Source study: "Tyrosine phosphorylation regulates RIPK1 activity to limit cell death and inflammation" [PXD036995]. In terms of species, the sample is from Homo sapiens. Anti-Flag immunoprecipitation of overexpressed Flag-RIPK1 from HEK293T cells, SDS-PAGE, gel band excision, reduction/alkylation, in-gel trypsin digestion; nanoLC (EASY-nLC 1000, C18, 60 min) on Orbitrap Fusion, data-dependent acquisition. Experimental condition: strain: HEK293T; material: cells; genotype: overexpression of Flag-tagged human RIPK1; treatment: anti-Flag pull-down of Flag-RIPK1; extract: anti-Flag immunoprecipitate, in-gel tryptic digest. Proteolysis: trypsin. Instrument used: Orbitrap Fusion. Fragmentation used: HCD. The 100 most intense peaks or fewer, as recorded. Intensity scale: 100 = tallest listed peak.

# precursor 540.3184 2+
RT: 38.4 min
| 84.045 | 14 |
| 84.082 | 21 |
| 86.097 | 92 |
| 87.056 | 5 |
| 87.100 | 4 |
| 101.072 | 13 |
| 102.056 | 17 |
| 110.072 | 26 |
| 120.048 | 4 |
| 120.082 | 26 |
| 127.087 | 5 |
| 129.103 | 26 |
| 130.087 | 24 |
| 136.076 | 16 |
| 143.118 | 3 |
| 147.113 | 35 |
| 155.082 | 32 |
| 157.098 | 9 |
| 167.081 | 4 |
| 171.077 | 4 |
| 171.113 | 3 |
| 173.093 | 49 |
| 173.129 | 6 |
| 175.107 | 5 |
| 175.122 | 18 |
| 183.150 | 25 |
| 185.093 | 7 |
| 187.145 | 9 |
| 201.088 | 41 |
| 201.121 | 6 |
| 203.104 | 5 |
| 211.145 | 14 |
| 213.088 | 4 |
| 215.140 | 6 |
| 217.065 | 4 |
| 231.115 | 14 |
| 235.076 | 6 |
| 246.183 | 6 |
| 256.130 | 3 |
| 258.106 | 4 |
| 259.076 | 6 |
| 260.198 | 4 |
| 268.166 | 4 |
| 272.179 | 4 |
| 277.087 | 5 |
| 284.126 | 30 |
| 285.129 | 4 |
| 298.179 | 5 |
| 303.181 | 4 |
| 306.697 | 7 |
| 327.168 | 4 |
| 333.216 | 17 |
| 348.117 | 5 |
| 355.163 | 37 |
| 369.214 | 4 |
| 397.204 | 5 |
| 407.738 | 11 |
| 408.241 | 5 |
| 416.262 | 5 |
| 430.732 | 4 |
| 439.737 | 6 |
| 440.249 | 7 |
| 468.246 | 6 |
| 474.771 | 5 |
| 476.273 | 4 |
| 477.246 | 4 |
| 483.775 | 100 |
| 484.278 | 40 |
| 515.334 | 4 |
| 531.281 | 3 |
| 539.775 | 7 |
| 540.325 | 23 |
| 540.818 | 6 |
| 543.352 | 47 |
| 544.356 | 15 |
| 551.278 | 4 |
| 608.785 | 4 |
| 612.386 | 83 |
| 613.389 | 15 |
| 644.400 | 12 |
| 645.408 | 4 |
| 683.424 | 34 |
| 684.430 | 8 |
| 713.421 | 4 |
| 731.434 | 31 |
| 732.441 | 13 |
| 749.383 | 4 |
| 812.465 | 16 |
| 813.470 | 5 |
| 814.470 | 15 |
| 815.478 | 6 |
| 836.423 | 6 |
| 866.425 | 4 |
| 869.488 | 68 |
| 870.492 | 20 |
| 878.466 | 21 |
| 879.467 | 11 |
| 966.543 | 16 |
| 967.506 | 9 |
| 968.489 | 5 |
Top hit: LPGEAPVIQR
Certainty: 0.99
Also possible: none in contention
Mods: none | Elemental formula: C48H82N14O14 | Calculated mass: 1078.6135 Da | Cleavages seen: 9 of 9 | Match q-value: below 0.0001 | Source protein: Golgi-specific brefeldin A-resistance guanine nucleotide exchange factor 1 (GBF1, Q92538) | Neutral mass: 1078.622 Da | Order not fixed by the main ion series: none
Fragment matches:
imm. E-H2O	84.045
imm. L/I	86.097
imm. L/I isotope	87.100
imm. Q	101.072
imm. E	102.056
y1	175.122
a2	183.150
b2	211.145
b3	268.166
int. PGE	284.126
int. PGE isotope	285.129
y5-NH3^2	298.179
y2	303.181
y5^2	306.697
int. PGEA	355.163
a4	369.214
b4	397.204
y3	416.262
b5	468.246
y9-H2O^2	474.771
y9^2	483.775
y9^2 isotope	484.278
y4	515.334
y5	612.386
y5 isotope	613.389
y6	683.424
y6 isotope	684.430
y7	812.465
y7 isotope	813.470
y8	869.488
y8 isotope	870.492
y9	966.543
Another precursor seems to contribute: AEM[Oxidation]STPLSVK (2+), giving y1 147.113, b2 201.088, y2 246.183, y3 333.216, y5 543.352, y6 644.400, y7 731.434, y8 878.466